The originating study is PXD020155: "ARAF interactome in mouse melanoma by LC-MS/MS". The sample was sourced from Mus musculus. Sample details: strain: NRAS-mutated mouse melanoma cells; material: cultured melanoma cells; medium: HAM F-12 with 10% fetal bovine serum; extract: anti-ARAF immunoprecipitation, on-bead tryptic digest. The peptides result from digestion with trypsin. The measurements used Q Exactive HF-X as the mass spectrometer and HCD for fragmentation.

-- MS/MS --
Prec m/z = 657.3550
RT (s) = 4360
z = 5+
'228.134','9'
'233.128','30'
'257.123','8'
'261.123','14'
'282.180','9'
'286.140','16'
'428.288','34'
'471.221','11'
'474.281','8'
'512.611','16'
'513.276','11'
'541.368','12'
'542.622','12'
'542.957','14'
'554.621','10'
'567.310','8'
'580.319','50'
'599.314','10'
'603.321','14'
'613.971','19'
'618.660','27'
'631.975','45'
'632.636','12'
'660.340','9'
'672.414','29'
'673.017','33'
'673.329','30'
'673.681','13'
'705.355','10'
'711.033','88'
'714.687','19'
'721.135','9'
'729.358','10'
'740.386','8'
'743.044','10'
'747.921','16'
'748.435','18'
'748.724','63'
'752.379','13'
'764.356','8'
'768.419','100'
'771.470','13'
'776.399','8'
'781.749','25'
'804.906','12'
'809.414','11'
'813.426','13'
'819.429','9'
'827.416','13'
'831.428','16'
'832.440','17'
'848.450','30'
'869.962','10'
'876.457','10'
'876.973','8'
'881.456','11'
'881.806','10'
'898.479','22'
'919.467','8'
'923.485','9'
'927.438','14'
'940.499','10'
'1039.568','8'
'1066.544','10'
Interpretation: GIDVQQVSLVINYDLPTNRENYIHRIGR (probable, 90%)
Modified residues: none; Formula: C144H232N44O44; Monoisotopic mass: 3281.7269 Da; Precursor mass error: +3.6 ppm; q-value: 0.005; Measured neutral mass: 3281.739 Da
Ion assignments: 286.140 (b3); 471.221 (DVQQ internal); 513.276 (b5); 542.622 (y13^3); 542.957 (y13^3 isotope); 580.319 (y14^3); 618.660 (y15^3); 673.017 (y16^3); 711.033 (y17^3); 740.386 (b7); 748.724 (y18^3); 781.749 (y19^3); 804.906 (y13-NH3^2); 809.414 (b8-H2O); 813.426 (y13^2); 819.429 (y20^3); 827.416 (b8); 848.450 (y21^3); 869.962 (y14^2); 923.485 (b9-NH3); 940.499 (b9); 1039.568 (b10)